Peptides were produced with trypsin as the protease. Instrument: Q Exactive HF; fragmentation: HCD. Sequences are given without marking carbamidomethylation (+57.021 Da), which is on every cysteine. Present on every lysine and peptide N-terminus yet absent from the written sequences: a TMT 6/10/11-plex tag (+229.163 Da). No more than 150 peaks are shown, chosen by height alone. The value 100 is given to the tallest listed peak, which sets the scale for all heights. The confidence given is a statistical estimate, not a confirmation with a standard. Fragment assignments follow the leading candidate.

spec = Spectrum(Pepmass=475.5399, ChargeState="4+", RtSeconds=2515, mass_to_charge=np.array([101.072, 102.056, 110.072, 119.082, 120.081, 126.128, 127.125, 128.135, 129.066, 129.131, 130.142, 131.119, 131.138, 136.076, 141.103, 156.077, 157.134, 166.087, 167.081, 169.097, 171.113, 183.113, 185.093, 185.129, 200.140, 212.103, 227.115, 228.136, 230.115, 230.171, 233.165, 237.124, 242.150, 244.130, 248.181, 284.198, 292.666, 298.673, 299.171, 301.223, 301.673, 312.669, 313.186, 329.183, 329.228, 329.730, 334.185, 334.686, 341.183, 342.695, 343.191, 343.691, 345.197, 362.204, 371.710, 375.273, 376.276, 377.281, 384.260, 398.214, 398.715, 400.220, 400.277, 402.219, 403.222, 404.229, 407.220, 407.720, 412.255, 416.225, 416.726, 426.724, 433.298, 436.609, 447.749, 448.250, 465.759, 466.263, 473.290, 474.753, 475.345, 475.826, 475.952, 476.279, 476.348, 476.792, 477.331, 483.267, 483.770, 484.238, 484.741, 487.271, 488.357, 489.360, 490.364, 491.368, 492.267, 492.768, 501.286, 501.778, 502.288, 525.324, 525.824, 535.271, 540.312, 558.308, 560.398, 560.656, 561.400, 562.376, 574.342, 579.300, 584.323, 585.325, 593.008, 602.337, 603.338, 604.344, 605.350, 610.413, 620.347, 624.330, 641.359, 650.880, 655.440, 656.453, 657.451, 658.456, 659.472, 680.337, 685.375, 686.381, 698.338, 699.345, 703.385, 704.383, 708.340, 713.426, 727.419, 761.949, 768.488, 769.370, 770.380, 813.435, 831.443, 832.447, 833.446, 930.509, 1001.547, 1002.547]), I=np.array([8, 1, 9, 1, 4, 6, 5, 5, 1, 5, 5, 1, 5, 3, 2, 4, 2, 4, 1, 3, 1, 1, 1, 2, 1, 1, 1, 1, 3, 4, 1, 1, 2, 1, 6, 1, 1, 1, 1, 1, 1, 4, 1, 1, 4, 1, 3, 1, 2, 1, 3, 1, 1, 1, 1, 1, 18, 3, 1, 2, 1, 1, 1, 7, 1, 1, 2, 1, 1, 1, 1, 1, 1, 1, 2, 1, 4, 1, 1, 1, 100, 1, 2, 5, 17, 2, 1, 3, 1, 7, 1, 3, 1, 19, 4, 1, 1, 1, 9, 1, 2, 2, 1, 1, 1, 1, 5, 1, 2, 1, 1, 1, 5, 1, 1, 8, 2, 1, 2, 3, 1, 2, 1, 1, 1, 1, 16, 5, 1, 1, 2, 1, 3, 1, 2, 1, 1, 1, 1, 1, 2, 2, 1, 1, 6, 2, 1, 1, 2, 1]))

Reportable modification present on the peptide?
No reportable modification.

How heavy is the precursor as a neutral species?
1898.130 Da = 4 × (m/z − 1.00728).

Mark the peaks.
376.276 is y1, 489.360 is y2, 560.398 is y3, 657.451 is y4, 329.228 is y4^2, 402.219 is b2, 501.286 is b3, 602.337 is b4, 703.385 is b5, 831.443 is b6, 930.509 is b7, 1001.547 is b8, 768.488 is y5-NH3, 584.323 is b4-H2O, 685.375 is b5-H2O, 813.435 is b6-H2O, 473.290 is a3, 574.342 is a4, 141.103 is int(PA-CO), 157.134 is int(AL-CO), 169.097 is int(PA), 171.113 is int(VA), 185.129 is int(AL), 200.140 is int(QV-CO), 212.103 is int(TQ-H2O), 228.136 is int(QV), 230.115 is int(TQ), 242.150 is int(LQ), 284.198 is int(VAL), 299.171 is int(QVA), 313.186 is int(ALQ), 329.183 is int(TQV), 400.220 is int(TQVA), 412.255 is int(QVAL), 101.072 is imm. Q, 230.171 is tag ion, 126.128 is tag reporter, 127.125 is tag reporter, 128.135 is tag reporter, 129.131 is tag reporter, 130.142 is tag reporter, 131.138 is tag reporter, 329.730 is y4^2 M+1, 377.281 is y1 M+1, 403.222 is b2 M+1, 404.229 is b2 M+2, 490.364 is y2 M+1, 491.368 is y2 M+2, 502.288 is b3 M+1, 561.400 is y3 M+1, 585.325 is b4-H2O M+1, 603.338 is b4 M+1, 604.344 is b4 M+2, 658.456 is y4 M+1, 686.381 is b5-H2O M+1, 704.383 is b5 M+1, 832.447 is b6 M+1, 833.446 is b6 M+2, 1002.547 is b8 M+1

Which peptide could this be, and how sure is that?
GDVTTQVALQPALK
Confidence: 0.99

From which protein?
Superoxide dismutase [Mn], mitochondrial (Sod2, P07895), residues 76 to 89.

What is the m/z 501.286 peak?
The peak at m/z 501.286 is assigned to b3, which represents the first 3 residues (GDV), charge 1+.

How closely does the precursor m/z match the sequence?
Calculated m/z: 475.5383; error: +3.3 ppm.